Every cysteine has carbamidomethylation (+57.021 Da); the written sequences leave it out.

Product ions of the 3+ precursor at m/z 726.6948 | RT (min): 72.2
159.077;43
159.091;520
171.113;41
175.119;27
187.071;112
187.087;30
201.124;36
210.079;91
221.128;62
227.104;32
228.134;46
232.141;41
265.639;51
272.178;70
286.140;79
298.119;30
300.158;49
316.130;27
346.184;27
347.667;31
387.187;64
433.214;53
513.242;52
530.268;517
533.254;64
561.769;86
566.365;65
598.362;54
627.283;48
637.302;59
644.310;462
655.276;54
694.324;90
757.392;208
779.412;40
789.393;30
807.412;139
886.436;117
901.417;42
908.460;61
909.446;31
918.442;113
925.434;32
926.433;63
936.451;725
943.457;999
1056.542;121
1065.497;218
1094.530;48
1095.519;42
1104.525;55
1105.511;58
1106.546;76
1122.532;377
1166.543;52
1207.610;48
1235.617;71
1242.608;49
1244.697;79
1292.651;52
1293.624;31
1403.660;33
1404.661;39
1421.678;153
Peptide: unidentified
Observed mass: 2177.063 Da

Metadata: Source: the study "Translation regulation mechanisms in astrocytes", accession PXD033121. The biological material was derived from Mus musculus. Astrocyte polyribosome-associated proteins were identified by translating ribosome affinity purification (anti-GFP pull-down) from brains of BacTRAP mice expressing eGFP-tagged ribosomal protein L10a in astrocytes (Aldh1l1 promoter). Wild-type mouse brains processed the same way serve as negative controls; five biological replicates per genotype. Protein cleavage by trypsin. Instrument used: Q Exactive HF. Fragmentation used: HCD.